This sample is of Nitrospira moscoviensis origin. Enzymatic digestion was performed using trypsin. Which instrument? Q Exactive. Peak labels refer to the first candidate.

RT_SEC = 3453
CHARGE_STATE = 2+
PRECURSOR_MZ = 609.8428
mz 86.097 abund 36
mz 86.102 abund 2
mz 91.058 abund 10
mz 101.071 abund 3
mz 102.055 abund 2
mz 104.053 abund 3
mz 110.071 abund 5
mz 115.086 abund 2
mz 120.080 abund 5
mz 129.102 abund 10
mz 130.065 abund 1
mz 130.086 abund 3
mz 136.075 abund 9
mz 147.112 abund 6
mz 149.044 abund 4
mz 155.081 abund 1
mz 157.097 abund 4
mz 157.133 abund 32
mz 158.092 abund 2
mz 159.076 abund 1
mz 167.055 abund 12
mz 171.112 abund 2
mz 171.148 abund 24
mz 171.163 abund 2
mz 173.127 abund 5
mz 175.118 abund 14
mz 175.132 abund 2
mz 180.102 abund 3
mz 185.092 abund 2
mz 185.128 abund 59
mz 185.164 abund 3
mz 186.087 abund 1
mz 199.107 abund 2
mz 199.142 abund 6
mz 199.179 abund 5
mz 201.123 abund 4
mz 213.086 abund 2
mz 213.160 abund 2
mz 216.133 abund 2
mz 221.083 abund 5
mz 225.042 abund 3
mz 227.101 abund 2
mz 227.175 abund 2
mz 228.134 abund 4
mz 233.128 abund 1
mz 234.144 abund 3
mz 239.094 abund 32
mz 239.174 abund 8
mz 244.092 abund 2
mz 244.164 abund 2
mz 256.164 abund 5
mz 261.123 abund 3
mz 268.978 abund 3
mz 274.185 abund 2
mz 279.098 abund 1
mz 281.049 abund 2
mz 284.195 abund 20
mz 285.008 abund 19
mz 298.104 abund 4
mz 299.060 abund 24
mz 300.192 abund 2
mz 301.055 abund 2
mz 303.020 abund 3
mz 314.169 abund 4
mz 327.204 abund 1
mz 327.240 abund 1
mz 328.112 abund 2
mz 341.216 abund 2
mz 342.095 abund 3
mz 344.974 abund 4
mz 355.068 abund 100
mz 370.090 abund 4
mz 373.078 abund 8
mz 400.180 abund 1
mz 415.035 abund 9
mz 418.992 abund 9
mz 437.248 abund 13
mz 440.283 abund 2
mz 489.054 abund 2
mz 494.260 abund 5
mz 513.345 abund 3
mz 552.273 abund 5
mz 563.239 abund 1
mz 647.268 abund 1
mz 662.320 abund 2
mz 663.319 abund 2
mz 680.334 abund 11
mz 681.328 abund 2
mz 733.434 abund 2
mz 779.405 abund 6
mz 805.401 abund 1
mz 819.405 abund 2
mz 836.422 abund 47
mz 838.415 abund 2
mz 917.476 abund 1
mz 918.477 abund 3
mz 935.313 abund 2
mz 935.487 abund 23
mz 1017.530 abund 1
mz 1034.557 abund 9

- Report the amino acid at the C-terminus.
  Arginine, R.

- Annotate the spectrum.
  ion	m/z
y1 +R	175.118
y2 +V	274.185
y3 +Y	437.248
y4 +D	552.273
y5 +Q	680.334
y6 +V	779.405
y7 +G	836.422
y8 +V	935.487
y9 +V	1034.557
b2 +AL	185.128
b3 +V	284.195
b5 +VG	440.283
y1-NH3	158.092
y5-H2O	662.320
y7-NH3	819.405
y8-H2O	917.476
y9-NH3	1017.530
a2	157.133
internal VG-CO	129.102
internal VG	157.097
internal VV-CO	171.148
internal LV-CO	185.164
internal VV	199.142
internal LV	213.160
internal VQ	228.134
internal QD	244.092
internal VVG	256.164
internal DY	279.098
internal GVQD	400.180
L/I immonium	86.097
Q immonium	101.071
Y immonium	136.075

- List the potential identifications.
  ALVVGVQDYVR
Confidence in the match: confident, 99%
Close rivals: none in contention

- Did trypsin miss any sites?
  None.

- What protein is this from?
  Glutamine-dependent NAD(+) synthetase (nadE, A0A0K2G9R3), residues 318 to 328.

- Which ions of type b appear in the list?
  b2, b3 and b5.

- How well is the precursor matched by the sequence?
  The error is -4.7 ppm, given a calculated m/z of 609.8457.